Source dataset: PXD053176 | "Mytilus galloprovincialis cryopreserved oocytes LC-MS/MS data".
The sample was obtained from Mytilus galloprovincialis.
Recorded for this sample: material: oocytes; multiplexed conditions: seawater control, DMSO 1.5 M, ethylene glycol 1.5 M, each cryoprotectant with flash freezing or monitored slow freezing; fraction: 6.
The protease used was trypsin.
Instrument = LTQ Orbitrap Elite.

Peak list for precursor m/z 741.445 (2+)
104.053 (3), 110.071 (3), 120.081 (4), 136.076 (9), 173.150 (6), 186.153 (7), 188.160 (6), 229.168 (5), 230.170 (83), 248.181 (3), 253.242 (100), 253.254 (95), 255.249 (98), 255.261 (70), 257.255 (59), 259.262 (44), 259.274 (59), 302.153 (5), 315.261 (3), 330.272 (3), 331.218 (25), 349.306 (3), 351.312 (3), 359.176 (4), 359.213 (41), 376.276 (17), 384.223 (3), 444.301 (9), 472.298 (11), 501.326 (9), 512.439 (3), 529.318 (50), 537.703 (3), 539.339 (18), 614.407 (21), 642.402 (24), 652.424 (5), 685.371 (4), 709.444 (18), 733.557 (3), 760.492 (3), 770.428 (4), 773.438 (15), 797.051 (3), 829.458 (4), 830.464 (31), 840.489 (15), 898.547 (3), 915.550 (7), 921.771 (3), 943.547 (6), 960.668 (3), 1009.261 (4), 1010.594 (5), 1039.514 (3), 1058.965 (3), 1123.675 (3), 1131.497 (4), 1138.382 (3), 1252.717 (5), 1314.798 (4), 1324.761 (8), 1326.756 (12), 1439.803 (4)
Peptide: [+229.1629]-ELGIMGLYK[+229.1629]
How sure: high
Elemental formula: C63[13C]8H118N12[15N]2O17S
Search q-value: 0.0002
Order not fixed by the main ion series: none
Annotated peaks: 230.170 (cleaved tag); 529.318 (b(3)); 359.213 (b(1)); 830.464 (b(6)); 331.218 (a(1)); 642.402 (b(4)); 614.407 (a(4)); 539.339 (y(2)); 709.444 (y(4)); 376.276 (y(1)); 840.489 (y(5)); 773.438 (b(5)); 472.298 (b(2)); 136.076 (imm(Y)); 444.301 (a(2)); 501.326 (a(3)); 915.550 (a(7)); 943.547 (b(7)); 1010.594 (y(7)); 302.153 (int(GIM)); 652.424 (y(3)); 359.176 (int(GIMG)); 104.053 (imm(M)); 1123.675 (y(8))